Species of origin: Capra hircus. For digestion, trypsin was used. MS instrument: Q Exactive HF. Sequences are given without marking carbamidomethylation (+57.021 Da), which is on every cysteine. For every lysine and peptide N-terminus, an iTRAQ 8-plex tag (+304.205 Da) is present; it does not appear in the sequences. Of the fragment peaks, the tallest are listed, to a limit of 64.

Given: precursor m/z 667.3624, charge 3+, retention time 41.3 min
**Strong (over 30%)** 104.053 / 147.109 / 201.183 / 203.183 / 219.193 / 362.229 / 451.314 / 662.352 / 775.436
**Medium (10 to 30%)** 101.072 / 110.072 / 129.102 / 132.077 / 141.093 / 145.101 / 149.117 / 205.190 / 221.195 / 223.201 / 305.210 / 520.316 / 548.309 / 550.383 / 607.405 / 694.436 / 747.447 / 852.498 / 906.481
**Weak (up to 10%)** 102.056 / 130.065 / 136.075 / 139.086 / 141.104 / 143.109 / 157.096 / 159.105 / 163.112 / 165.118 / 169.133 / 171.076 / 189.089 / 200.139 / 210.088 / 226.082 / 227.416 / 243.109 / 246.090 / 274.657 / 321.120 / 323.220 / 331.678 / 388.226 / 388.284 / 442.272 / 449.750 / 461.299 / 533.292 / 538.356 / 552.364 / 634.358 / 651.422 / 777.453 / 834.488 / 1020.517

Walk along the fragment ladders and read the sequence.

With m/z 667.3624 and charge 3+, the precursor has a neutral mass of 1999.065 Da.

y ions in order from the C-terminus, measured from water plus a proton (19.018):
y1 451.314: +432.296 = K(+304.21)
y2 550.383: +99.069 = V
y3 607.405: +57.022 = G
y4 694.436: +87.031 = S
y6 852.498: +158.062 = possibly A + S, or G + T
The gap from the last y ion to the whole peptide (MH+) is 1147.57, which corresponds to residues not identified by this step

Take a proton (1.007) as the start and read the b series from the N-terminus:
b1 362.229: +361.222 = G with the terminal +304.21
b2 548.309: +186.080 = W
b3 662.352: +114.043 = N
b4 775.436: +113.084 = L/I
b5 906.481: +131.045 = M
b6 1020.517: +114.036 = N

Joining the ladders at b 1020.517 and y 852.498: 128.06 = Q

Reading, N- to C-terminus: GWNLMNQ(158.062 Da)SGVK (unresolved stretches are given as masses). Any L could be I.

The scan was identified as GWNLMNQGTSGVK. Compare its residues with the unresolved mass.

158.062 Da is GT, whose residues add up to 158.069.
The peptide's calculated mass is 1999.077 Da.

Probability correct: 99%
Assignments:
- 451.314: y1
- 550.383: y2
- 607.405: y3
- 694.436: y4
- 852.498: y6
- 362.229: b1
- 548.309: b2
- 662.352: b3
- 775.436: b4
- 906.481: b5
- 1020.517: b6
- 834.488: y6-H2O
- 520.316: a2
- 634.358: a3
- 129.102: GV-CO internal
- 157.096: GV internal
- 243.109: NQ internal
- 246.090: MN internal
- 101.072: imm Q
- 104.053: imm M
- 305.210: whole tag